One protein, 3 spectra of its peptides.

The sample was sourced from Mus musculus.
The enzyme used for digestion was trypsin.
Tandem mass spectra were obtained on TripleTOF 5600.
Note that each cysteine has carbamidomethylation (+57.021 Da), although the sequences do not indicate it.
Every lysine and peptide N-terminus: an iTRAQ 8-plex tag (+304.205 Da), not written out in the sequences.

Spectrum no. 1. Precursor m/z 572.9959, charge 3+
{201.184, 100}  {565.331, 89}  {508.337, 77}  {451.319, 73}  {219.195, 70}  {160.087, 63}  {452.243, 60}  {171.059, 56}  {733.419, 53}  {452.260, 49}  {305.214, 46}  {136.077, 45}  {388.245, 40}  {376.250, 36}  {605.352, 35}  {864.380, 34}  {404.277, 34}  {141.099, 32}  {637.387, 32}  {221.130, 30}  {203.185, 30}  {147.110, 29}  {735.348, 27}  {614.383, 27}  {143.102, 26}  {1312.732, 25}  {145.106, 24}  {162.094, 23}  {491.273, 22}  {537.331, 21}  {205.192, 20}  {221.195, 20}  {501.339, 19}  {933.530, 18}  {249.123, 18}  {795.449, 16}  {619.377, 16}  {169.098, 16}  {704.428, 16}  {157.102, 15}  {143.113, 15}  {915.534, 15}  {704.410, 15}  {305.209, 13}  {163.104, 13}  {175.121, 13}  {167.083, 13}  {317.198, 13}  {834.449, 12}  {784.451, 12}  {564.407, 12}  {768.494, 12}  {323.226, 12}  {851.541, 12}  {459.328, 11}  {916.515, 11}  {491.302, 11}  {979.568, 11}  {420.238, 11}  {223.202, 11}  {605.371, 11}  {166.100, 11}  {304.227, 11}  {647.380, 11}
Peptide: M[Oxidation]LPAVTFEGK
Match confidence: very high, 99%
Other possibilities: n/a
Fragment assignments: b2 565.33, y2 508.34, y1 451.32, b1 452.24, b4 733.42, cleaved tag 305.21, y3 637.39, a2 537.33, b6 933.53, y3-H2O 619.38, b6-H2O 915.53, y4 784.45, b5-CH4SO 768.49

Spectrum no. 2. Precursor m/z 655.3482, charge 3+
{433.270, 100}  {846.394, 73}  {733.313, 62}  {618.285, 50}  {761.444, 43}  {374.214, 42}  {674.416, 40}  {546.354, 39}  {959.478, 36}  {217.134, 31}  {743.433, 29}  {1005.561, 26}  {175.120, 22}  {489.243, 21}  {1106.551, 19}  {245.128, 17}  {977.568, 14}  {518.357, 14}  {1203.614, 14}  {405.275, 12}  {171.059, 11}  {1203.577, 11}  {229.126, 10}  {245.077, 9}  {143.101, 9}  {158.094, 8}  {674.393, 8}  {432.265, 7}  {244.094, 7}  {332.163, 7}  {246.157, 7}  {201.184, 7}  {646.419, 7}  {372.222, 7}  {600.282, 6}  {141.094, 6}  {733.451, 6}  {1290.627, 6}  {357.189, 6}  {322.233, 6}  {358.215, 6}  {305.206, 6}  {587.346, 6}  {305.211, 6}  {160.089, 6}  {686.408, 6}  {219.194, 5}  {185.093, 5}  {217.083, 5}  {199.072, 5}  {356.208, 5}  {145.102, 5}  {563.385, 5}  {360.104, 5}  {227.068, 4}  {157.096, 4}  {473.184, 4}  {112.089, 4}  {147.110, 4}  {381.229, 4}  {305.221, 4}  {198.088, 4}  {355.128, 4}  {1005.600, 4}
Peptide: QLQSPFILDEDQAR
Match confidence: very high, 99%
Other possibilities: n/a
Fragment assignments: b1 433.27, y7 846.39, y6 733.31, y5 618.29, b4 761.44, y3 374.21, b3 674.42, b2 546.35, y8 959.48, b4-H2O 743.43, b6 1005.56, y1 175.12, y4 489.24, y9 1106.55, y4++ 245.13, a6 977.57, a2 518.36, y10 1203.61, a1 405.28, y2-NH3 229.13, internal DE 245.08, y1-NH3 158.09, internal DQ 244.09, internal SPF 332.16, y2 246.16, a3 646.42, y5-H2O 600.28, a4 733.45, y11 1290.63, y3-NH3 357.19, internal PFI 358.22, cleaved tag 305.21, internal SP 185.09, internal DE-CO 217.08, internal DED 360.10, internal DE-H2O 227.07, internal SP-CO 157.10

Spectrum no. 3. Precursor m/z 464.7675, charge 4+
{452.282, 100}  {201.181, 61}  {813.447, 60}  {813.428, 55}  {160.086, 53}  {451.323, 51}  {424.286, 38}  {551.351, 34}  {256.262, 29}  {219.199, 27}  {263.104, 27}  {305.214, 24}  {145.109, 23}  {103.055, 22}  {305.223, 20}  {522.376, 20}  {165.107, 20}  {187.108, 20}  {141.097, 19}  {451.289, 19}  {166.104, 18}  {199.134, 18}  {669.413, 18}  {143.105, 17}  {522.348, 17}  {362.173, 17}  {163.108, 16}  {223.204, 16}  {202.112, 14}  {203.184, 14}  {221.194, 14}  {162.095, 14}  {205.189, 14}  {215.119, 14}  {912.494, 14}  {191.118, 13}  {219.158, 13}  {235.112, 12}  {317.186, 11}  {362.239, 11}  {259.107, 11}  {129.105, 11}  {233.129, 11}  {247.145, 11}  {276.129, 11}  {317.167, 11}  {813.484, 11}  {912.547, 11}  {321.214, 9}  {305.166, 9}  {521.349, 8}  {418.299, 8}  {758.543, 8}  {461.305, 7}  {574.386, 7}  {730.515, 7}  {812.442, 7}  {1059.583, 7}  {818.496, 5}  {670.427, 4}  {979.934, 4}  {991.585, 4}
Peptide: FVFDVFQFAK
Match confidence: very high, 99%
Other possibilities: n/a
Fragment assignments: b1 452.28, b4 813.45, y1 451.32, a1 424.29, b2 551.35, cleaved tag 305.21, internal VFD 362.17, b6 1059.58, a3 670.43

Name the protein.
UDP-N-acetylhexosamine pyrophosphorylase-like protein 1 (Uap1l1, Q3TW96).

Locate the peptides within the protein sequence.
MLPAVTFEGK (201-210), FVFDVFQFAK (384-393), QLQSPFILDEDQAR (487-500).

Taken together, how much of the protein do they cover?
Sequence coverage is 7% (34 of 507 residues).